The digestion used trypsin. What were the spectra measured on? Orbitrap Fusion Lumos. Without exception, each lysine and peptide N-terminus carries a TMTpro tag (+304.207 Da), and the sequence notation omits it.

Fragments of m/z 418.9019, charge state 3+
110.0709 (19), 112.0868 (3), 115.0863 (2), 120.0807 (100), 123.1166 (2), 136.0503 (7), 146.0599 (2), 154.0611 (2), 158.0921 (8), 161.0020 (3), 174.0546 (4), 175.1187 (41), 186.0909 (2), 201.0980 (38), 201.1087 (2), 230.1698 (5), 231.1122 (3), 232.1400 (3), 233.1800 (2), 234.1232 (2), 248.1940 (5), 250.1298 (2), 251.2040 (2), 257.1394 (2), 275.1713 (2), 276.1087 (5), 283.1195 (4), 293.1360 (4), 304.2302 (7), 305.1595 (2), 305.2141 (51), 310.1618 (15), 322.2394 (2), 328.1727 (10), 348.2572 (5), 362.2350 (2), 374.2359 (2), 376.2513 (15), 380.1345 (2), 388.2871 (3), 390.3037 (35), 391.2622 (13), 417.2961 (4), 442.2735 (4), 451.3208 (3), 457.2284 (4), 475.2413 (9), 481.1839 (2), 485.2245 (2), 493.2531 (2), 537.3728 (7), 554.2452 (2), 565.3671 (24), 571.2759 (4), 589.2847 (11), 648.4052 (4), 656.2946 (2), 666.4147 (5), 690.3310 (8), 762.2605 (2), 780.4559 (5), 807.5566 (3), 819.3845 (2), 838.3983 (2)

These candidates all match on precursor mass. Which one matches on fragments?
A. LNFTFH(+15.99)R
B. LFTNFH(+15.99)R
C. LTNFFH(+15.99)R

B = LFTNFH(+15.99)R. Ion matches (b and y): 4 for A, 8 for B and 4 for C.

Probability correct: 0.90
Annotation: y1 at 175.1187 | y2 at 328.1727 | y3 at 475.2413 | y4 at 589.2847 | y5 at 690.3310 | b2 at 565.3671 | b3 at 666.4147 | b4 at 780.4559 | y1-NH3 at 158.0921 | y2-H2O at 310.1618 | y3-H2O at 457.2284 | y4-H2O at 571.2759 | y6-H2O at 819.3845 | b3-H2O at 648.4052 | a1 at 390.3037 | a2 at 537.3728 | imm. H at 110.0709 | imm. R-NH3 at 112.0868 | imm. F at 120.0807 | tag ion at 305.2141